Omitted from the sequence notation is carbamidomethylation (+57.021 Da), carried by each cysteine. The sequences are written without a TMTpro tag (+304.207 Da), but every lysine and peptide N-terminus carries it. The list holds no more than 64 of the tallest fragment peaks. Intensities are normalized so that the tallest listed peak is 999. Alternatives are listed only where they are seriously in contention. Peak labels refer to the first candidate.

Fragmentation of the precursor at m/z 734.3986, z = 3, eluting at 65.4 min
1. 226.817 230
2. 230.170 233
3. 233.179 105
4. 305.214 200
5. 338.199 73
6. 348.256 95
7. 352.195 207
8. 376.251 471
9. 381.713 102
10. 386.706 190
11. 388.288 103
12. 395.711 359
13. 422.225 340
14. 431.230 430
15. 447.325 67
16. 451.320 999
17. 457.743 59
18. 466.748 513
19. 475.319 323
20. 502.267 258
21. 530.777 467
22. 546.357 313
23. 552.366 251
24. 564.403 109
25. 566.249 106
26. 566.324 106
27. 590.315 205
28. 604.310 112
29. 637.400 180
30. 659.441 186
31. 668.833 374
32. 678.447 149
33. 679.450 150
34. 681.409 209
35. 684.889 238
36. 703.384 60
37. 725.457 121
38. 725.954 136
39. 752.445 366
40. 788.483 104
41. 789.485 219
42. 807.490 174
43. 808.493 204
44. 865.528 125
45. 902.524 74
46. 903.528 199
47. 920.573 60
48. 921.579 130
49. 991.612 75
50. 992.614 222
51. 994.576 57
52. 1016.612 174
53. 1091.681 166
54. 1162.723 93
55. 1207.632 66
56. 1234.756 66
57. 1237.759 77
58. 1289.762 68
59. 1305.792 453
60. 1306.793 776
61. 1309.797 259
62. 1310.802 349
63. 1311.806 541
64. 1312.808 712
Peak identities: 451.320 is y(1), 466.748 is b(7)(2+), 530.777 is b(9)(2+), 431.230 is b(6)(2+), 668.833 is b(11)(2+), 752.445 is y(4), 395.711 is b(5)(2+), 422.225 is b(6)-18(2+), 502.267 is b(8)(2+), 552.366 is y(2), 681.409 is y(3), 352.195 is b(4)(2+), 305.214 is cleaved tag, 386.706 is b(5)-18(2+), 865.528 is y(5), 604.310 is b(10)(2+), 566.324 is b(3), 703.384 is b(4), 457.743 is b(7)-18(2+), 994.576 is y(6)
Candidate peptides:
1. FGGHSAAAGFEIAETK	99%
Mods: only the fixed ones | Chemical formula: C87[13C]14H155N21[15N]4O29 | Monoisotopic mass: 2200.1774 Da | Intensity explained: 39% | Bonds covered: 13 of 15 | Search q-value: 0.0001 | Protein match: Single-stranded-DNA-specific exonuclease RecJ (recJ, Q6MKZ4) | Precursor neutral mass: 2200.174 Da | Order not shown by the fragments: F1-G3
Probably co-isolated: AVAIENLK/2 at m/z 733.46, with 475.319 is b(2), 546.357 is b(3), 564.403 is y(2), 659.441 is b(4), 678.447 is y(3), 788.483 is b(5), 807.490 is y(4), 902.524 is b(6), 920.573 is y(5), 991.612 is y(6)

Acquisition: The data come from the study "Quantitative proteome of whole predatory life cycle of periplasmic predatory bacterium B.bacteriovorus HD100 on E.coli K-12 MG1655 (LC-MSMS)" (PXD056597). The sample analysed here came from Bdellovibrio bacteriovorus HD100. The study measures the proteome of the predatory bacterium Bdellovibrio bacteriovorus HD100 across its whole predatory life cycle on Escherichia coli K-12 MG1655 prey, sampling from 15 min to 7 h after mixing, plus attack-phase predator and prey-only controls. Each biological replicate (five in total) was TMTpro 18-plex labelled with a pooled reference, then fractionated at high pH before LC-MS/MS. Recorded for this sample: strain: HD100 and K-12 MG1655; material: cell pellet; genotype: wild type; medium: Ca/HEPES buffer. The digesting enzyme was trypsin. MS/MS acquired on Orbitrap Fusion Lumos.